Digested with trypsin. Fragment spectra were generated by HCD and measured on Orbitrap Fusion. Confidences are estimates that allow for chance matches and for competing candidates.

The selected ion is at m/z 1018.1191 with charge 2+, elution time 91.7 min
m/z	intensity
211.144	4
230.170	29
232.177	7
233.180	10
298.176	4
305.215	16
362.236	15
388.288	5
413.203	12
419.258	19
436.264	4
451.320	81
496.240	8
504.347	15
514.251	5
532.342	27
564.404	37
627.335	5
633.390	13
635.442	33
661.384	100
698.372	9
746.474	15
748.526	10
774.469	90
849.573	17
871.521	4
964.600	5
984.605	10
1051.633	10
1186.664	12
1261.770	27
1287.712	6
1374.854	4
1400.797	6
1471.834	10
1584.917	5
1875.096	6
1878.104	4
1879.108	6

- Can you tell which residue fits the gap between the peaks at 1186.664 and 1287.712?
  Here the gap is 101.048, a match for threonine (T) with its residue mass of 101.048.

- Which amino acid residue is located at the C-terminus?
  Residue: lysine (K).

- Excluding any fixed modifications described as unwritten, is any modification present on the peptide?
  Yes. To be listed: a TMTpro tag on the N-terminus and a TMTpro tag on K14.

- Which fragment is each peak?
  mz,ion
451.320,y1
564.404,y2
635.442,y3
748.526,y4
849.573,y5
964.600,y6
1051.633,y7
1261.770,y9
1374.854,y10
362.236,b1
419.258,b2
532.342,b3
661.384,b4
774.469,b5
871.521,b6
984.605,b7
1186.664,b9
1287.712,b10
1400.797,b11
1471.834,b12
1584.917,b13
504.347,a3
633.390,a4
746.474,a5
211.144,LP internal
298.176,PLS internal
413.203,PLSD internal
514.251,PLSDT internal
627.335,PLSDTL internal
305.215,intact tag

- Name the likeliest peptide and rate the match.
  {"[+304.2071]-GGLELPLSDTLAIK[+304.2071]": "very high"}

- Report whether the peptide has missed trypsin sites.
  No, none.

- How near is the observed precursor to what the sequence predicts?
  We calculate m/z 1018.1184, so the error is +0.7 ppm.